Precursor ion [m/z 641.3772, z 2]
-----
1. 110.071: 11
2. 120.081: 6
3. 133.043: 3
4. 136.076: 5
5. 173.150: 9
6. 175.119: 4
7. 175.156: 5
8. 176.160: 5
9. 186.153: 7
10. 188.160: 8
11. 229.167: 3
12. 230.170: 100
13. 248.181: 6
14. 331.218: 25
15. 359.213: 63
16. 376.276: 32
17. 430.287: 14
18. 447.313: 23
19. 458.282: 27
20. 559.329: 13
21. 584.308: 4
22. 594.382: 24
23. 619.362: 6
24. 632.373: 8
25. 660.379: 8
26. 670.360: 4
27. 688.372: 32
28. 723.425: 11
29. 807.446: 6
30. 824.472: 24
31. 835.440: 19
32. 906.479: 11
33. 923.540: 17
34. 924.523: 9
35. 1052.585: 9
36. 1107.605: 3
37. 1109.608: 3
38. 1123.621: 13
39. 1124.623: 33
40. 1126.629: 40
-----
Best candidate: (tmt)-EVTEFAK(tmt)
Probability correct: 99%
Modified residues: a TMT 6/10/11-plex tag on the N-terminus and a TMT 6/10/11-plex tag on K7
Molecular formula: C53[13C]8H98N10[15N]2O17
Measured neutral mass: 1280.740 Da
Peak assignments: 120.081 -> immonium F; 230.170 -> intact tag; 331.218 -> a1; 359.213 -> b1; 376.276 -> y1; 430.287 -> a2; 447.313 -> y2; 458.282 -> b2; 559.329 -> b3; 594.382 -> y3; 632.373 -> p-H2O^2+; 660.379 -> a4; 670.360 -> b4-H2O; 688.372 -> b4; 723.425 -> y4; 807.446 -> y5-NH3; 824.472 -> y5; 835.440 -> b5; 906.479 -> b6; 923.540 -> y6

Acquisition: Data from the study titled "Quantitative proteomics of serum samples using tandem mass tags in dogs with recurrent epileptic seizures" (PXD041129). In terms of species, the sample is from Canis lupus. Serum proteins reduced, alkylated, acetone precipitated, trypsin digested, TMT six-plex labeled, combined with internal standard pool; nanoLC C18 120 min gradient, Q Exactive Plus DDA Top8. Cleaved with trypsin.